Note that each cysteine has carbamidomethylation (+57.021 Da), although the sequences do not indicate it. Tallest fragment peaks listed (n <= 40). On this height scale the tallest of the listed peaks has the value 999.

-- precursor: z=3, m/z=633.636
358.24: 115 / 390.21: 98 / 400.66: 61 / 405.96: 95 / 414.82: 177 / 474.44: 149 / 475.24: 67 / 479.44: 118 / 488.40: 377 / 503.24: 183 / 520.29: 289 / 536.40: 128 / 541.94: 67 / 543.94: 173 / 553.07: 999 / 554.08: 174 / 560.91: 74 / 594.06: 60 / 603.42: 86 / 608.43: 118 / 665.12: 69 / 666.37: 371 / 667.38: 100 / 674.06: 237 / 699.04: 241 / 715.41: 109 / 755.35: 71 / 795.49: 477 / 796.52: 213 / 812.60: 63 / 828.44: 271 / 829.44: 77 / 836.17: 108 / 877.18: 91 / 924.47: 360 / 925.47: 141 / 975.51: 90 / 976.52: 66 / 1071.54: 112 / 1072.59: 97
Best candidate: IDHHPDIFEEIYNEK (secure)
Modified residues: none
Elemental formula: C86H123N21O28
Monoisotopic mass: 1897.8846 Da
Cleavages seen: 11 of 14
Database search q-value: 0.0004
Organism: Mesomycoplasma hyopneumoniae
Observed mass: 1897.886 Da
Stretches of unproven order: I1-D2, P5-D6
Annotation: 390.21 -> y3 | 666.37 -> y5 | 795.49 -> y6 | 924.47 -> y7 | 1071.54 -> y8 | 536.40 -> y8²⁺ | 699.04 -> y11²⁺ | 836.17 -> y13²⁺ | 503.24 -> b4 | 715.41 -> b6 | 358.24 -> b6²⁺ | 828.44 -> b7 | 414.82 -> b7²⁺ | 975.51 -> b8 | 488.40 -> b8²⁺ | 553.07 -> b9²⁺ | 674.06 -> b11²⁺ | 755.35 -> b12²⁺ | 812.60 -> b13²⁺ | 541.94 -> b13³⁺ | 877.18 -> b14²⁺ | 479.44 -> b8-H2O²⁺ | 543.94 -> b9-H2O²⁺ | 608.43 -> b10-H2O²⁺ | 405.96 -> b7-H2O²⁺ or b10-H2O³⁺ | 667.38 -> y5 iso1 | 796.52 -> y6 iso1 | 829.44 -> b7 iso1 | 925.47 -> y7 iso1 | 976.52 -> b8 iso1 | 1072.59 -> y8 iso1

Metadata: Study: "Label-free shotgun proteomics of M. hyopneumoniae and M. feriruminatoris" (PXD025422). The study covers Mesomycoplasma hyopneumoniae 232 and Mycoplasma feriruminatoris. Sample conditions: strain: 232; material: cells; medium: Hayflick medium without glucose with 0.5% sodium pyruvate; time: 48 h growth. The proteins underwent trypsin digestion. Which instrument and fragmentation? LTQ Orbitrap Velos and CID. MS2 resolution: low (0.5 m/z tolerance).